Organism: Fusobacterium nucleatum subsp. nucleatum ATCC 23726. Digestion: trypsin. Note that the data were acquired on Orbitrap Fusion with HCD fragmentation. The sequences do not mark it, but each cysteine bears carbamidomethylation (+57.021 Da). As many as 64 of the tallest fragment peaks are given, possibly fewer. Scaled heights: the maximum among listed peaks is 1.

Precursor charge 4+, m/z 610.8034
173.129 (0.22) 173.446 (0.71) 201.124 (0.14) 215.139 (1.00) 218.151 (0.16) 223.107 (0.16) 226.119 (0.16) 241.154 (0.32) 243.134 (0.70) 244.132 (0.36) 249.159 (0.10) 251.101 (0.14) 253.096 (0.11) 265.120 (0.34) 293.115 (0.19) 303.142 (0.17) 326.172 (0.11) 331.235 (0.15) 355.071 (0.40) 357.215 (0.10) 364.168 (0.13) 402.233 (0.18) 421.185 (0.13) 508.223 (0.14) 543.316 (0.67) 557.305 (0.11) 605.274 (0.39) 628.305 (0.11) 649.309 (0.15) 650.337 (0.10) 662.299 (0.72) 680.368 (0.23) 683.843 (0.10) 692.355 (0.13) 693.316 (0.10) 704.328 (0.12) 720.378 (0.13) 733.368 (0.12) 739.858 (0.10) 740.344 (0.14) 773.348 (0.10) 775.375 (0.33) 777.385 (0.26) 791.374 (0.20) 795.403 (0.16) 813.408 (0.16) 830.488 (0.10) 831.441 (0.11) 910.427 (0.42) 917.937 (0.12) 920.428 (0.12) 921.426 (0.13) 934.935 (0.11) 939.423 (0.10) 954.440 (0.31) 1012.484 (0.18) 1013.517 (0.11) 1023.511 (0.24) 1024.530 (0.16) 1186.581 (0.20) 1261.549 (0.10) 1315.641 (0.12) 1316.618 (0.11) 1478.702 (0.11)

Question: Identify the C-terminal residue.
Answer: K (lysine).

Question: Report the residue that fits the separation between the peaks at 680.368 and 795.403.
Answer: For a gap of 115.035, the match is aspartate (D), with residue mass 115.027.

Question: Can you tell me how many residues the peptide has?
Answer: It contains 20 residues.

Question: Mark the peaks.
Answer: {"201.124": "y2-NH3", "215.139": "a2", "218.151": "y2", "243.134": "b2", "326.172": "internal PDI", "331.235": "y3", "357.215": "internal IDK", "543.316": "y5", "649.309": "y11-H2O²⁺", "680.368": "y6", "733.368": "y18³⁺", "739.858": "y12²⁺", "777.385": "y7-H2O", "795.403": "y7", "831.441": "b7-H2O", "910.427": "y8", "917.937": "y15²⁺", "1023.511": "y9", "1186.581": "y10", "1315.641": "y11", "1478.702": "y12"}

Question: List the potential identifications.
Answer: IEYSIDKLYEYLDDHPDIAK
Confidence: firm

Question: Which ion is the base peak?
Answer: m/z 215.139 is identified as a2, representing the first 2 residues (IE), charge 1+, minus CO.